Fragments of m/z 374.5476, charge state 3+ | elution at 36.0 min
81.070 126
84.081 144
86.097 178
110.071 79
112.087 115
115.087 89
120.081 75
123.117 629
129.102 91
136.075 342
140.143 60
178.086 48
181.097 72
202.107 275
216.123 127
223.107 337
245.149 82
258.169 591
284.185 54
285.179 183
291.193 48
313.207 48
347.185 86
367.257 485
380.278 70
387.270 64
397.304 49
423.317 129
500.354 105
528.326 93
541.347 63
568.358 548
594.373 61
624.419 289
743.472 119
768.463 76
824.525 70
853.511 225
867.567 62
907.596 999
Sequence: SYQDKLRVI
Match confidence: very likely, 90%
Close rivals: none found
PTMs: none
Elemental formula: C50H84N14O15
Monoisotopic mass: 1120.6241 Da
Precursor error: -2.7 ppm
Matched intensity: 22%
Bond coverage: 3 of 8
Protein: Citron Rho-interacting kinase (CIT, O14578)
Neutral mass: 1120.621 Da
Marked peaks:
ion	m/z
immonium K-NH3	84.081
immonium L/I	86.097
immonium R-NH3	112.087
immonium Y	136.075
a2	223.107
y3	387.270
y4	500.354
y6	743.472
y7-H2O	853.511

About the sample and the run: The sample analysed here came from Homo sapiens. Digestion protocol: none (no protease). Instrument = Q Exactive.